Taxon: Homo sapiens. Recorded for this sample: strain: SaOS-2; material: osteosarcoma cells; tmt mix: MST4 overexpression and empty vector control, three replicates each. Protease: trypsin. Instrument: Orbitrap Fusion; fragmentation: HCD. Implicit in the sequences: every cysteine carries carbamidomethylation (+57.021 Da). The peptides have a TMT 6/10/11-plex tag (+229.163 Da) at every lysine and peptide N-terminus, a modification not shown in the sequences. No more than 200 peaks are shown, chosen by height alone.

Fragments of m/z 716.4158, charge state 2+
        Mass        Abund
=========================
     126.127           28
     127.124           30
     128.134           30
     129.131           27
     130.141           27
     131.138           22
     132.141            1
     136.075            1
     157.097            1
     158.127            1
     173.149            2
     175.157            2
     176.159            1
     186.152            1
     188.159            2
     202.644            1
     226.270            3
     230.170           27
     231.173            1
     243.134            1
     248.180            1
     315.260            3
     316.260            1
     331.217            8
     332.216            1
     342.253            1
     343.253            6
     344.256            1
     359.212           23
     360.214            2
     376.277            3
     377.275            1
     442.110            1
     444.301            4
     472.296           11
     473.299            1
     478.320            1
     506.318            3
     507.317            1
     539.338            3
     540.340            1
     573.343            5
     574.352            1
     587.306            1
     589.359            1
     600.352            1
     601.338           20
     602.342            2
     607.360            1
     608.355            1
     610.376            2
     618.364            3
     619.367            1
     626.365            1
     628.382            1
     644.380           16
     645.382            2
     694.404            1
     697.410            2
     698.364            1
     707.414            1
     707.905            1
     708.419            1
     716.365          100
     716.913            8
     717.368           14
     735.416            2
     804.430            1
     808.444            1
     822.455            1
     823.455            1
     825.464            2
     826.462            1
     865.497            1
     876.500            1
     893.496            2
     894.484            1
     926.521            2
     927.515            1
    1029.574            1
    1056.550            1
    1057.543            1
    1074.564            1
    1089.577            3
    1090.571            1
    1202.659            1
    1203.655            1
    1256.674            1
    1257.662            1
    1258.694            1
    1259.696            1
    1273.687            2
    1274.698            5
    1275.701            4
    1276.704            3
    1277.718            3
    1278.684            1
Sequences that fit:
  LYTQSAYK	confident
Modified residues: only the fixed ones
Molecular formula: C61[13C]8H108N12[15N]2O18
Mass error: -0.3 ppm
Matched intensity: 48%
Order not shown by the fragments: none
Interpreted peaks: 126.13 -> reporter, 127.12 -> reporter, 128.13 -> reporter, 129.13 -> reporter, 130.14 -> reporter, 131.14 -> reporter, 132.14 -> reporter isotope, 136.08 -> Y immonium, 230.17 -> tag ion, 231.17 -> tag ion isotope, 315.26 -> a1, 316.26 -> a1 isotope, 343.25 -> b1, 344.26 -> b1 isotope, 376.28 -> y1, 478.32 -> a2, 506.32 -> b2, 507.32 -> b2 isotope, 539.34 -> y2, 540.34 -> y2 isotope, 589.36 -> b3-H2O, 607.36 -> b3, 610.38 -> y3, 697.41 -> y4, 707.41 -> precursor-H2O(2+), 707.91 -> precursor-NH3(2+), 735.42 -> b4, 804.43 -> b5-H2O, 808.44 -> y5-NH3, 822.46 -> b5, 823.46 -> b5 isotope, 825.46 -> y5, 826.46 -> y5 isotope, 865.50 -> a6, 893.50 -> b6, 926.52 -> y6, 1056.55 -> b7, 1089.58 -> y7, 1090.57 -> y7 isotope